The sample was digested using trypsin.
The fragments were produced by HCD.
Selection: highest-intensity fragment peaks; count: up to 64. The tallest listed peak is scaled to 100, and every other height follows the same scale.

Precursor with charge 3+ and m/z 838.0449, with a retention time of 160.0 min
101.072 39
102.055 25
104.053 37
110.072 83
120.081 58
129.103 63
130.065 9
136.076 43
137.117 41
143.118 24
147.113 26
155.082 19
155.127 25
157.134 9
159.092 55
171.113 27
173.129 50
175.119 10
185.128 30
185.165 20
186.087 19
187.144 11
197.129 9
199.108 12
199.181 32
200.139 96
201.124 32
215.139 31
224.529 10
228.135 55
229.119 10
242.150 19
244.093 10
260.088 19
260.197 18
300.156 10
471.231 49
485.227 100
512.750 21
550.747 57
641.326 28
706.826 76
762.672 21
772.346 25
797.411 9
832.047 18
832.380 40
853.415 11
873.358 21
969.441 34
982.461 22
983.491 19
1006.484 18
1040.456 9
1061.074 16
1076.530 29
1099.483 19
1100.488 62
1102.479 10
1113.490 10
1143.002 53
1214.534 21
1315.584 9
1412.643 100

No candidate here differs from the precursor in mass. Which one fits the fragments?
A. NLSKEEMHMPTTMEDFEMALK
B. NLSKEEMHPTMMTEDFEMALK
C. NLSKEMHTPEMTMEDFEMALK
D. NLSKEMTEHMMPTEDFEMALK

Candidate A. Matching the b and y ions to the spectrum gives 18 for A, 12 for B, 10 for C and 7 for D.

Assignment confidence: 0.99
Fragment assignments: 102.055 E immonium; 104.053 M immonium; 110.072 H immonium; 120.081 F immonium; 129.103 y(1)-H2O; 147.113 y(1); 157.134 AL-CO internal; 171.113 PT-CO internal; 173.129 LS-CO internal; 185.128 AL internal; 199.108 PT internal; 200.139 a(2); 201.124 LS internal; 228.135 b(2); 260.197 y(2); 300.156 PTT internal; 485.227 b(8)++; 550.747 b(9)++; 706.826 y(12)++; 772.346 y(13)++; 832.047 p-H2O+++; 832.380 b(7); 853.415 y(7); 969.441 b(8); 982.461 y(8); 1099.483 y(18)++; 1100.488 b(9); 1113.490 y(9); 1143.002 y(19)++; 1214.534 y(10); 1315.584 y(11); 1412.643 y(12)